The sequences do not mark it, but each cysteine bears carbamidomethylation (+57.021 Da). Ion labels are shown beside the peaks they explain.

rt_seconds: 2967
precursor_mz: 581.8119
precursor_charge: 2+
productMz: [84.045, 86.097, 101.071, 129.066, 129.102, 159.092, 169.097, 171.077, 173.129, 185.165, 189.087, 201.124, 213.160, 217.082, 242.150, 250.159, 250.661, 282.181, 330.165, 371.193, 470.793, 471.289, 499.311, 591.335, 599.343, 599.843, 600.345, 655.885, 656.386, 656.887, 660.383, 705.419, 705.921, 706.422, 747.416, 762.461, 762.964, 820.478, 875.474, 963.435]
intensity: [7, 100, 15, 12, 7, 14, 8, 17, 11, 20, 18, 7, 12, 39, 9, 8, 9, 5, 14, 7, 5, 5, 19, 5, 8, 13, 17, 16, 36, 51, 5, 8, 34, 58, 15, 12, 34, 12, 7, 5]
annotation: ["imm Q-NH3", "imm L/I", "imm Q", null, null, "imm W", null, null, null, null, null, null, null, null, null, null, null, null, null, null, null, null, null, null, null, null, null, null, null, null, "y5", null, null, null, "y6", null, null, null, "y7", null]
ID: SSLQSWLVSR (90%)
Modifications: none
Formula: C51H83N15O16
Calculated mass: 1161.6142 Da
Error: -4.3 ppm
Share of listed intensity explained: 23%
Cleavages seen: 3 of 9
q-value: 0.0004
From protein: Glycosyl transferase (FRAAL1237, Q0RRC2)
Residues: 470-479
Organism: Frankia alni
Precursor neutral mass: 1161.609 Da

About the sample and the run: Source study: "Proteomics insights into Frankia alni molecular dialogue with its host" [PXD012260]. The analysed material came from Frankia alni ACN14a. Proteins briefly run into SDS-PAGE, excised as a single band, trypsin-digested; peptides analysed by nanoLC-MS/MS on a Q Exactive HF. Sample details: strain: ACN14a. Proteolysis was carried out with trypsin.